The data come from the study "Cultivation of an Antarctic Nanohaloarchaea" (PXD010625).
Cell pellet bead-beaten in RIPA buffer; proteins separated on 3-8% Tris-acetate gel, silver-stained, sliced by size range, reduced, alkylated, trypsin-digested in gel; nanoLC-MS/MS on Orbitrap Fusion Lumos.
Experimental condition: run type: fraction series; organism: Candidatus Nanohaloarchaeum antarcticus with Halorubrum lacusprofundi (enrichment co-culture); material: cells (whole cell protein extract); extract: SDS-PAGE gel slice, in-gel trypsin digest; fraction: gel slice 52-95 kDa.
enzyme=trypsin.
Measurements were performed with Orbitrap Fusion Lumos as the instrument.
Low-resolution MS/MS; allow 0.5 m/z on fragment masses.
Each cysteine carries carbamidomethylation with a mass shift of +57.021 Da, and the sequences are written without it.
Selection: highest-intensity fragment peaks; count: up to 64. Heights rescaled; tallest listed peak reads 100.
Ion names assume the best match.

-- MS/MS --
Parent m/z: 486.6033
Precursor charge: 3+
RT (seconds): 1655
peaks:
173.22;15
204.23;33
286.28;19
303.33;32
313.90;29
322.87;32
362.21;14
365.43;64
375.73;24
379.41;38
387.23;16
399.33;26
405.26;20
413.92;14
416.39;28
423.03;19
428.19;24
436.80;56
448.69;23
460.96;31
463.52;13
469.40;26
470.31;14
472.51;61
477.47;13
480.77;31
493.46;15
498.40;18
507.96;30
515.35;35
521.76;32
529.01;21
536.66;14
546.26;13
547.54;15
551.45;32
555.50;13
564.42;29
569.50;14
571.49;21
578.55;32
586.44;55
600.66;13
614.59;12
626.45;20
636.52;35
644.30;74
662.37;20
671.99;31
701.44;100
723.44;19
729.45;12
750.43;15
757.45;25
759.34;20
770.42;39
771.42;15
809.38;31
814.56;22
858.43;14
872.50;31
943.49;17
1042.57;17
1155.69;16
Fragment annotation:
204.23,y2
286.28,y3-NH3
303.33,y3
322.87,b5++
379.41,b6++
387.23,b3
416.39,y4
436.80,b7++
463.52,y9-H2O++
469.40,y5-H2O
472.51,y9++
477.47,b8-H2O++
480.77,precursor-H2O+++
498.40,b4-NH3
515.35,b4
521.76,b9++
536.66,y10++
569.50,b10-H2O++ or y6-NH3
578.55,b10++
586.44,y6
626.45,b5-H2O
644.30,b5
671.99,y12++
701.44,y7
757.45,b6
814.56,y8
872.50,b7
1042.57,b9
1155.69,b10
Proposed sequence: DRDKEIDVALVGK
Chance of being right: 99%
Alternative assignments: none in contention
Calculated mass: 1456.7886 Da | Mass error: -0.3 ppm | Explained intensity: 55% | Bond coverage: 9 of 12 | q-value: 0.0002 | Neutral mass: 1456.788 Da